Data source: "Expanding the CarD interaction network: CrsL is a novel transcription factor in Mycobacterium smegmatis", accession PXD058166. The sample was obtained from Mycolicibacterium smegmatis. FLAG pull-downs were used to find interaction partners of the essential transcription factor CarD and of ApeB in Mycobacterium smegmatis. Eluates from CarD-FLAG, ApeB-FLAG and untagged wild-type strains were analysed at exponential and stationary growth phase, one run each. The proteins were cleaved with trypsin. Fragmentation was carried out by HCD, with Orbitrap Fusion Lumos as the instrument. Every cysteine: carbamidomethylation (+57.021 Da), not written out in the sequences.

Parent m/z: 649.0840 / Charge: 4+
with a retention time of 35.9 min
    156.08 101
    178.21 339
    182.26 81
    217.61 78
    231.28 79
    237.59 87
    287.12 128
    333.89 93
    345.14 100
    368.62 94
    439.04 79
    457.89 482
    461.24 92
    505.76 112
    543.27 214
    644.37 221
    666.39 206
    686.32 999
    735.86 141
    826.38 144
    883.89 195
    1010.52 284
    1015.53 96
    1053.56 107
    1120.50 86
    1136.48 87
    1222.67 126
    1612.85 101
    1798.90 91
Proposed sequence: KQGPGVVTAGDIVPPAGVTVHNPDMH (weak, 60%)
Fragment assignments: y1 at 156.08, y2 at 287.12, y13^2 at 686.32, y13^3 at 457.89, y14^2 at 735.86, b7 at 666.39, b11 at 1010.52, b11^2 at 505.76, b13 at 1222.67, int(TAGD) at 345.14